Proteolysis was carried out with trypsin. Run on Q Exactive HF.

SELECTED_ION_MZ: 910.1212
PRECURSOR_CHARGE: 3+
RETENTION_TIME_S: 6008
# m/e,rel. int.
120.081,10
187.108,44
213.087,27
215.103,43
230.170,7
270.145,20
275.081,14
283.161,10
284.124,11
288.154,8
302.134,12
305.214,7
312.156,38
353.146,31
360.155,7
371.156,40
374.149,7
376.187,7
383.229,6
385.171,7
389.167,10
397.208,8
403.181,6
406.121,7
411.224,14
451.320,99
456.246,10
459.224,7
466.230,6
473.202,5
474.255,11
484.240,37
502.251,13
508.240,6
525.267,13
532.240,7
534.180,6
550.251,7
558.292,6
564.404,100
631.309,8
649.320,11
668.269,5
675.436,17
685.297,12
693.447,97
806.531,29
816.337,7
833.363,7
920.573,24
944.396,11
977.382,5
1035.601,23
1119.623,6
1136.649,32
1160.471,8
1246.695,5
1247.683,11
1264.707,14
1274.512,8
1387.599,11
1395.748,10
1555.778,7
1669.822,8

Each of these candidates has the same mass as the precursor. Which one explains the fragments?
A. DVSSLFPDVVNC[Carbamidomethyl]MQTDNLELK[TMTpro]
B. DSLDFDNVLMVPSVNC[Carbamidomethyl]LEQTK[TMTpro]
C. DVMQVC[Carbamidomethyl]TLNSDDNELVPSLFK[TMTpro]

A: DVSSLFPDVVNC[Carbamidomethyl]MQTDNLELK[TMTpro].

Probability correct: 99%
What each peak is: y1 at 451.320; y2 at 564.404; y3 at 693.447; y4 at 806.531; y5 at 920.573; y6 at 1035.601; y7 at 1136.649; y8 at 1264.707; y9 at 1395.748; y10 at 1555.778; y11 at 1669.822; b2 at 215.103; b3 at 302.134; b4 at 389.167; b5 at 502.251; b6 at 649.320; y3-H2O at 675.436; y7-NH3 at 1119.623; y8-H2O at 1246.695; y8-NH3 at 1247.683; b3-H2O at 284.124; b4-H2O at 371.156; b5-H2O at 484.240; b6-H2O at 631.309; a2 at 187.108; a5 at 474.255; PD internal at 213.087; SSL-H2O internal at 270.145; NC[Carbamidomethyl] internal at 275.081; SSL internal at 288.154; PDV internal at 312.156; FPD internal at 360.155; VNC[Carbamidomethyl] internal at 374.149; NC[Carbamidomethyl]M internal at 406.121; PDVV internal at 411.224; FPDV internal at 459.224; PDVVN internal at 525.267; NC[Carbamidomethyl]MQ internal at 534.180; PDVVNC[Carbamidomethyl] internal at 685.297; immonium F at 120.081; cleaved tag at 305.214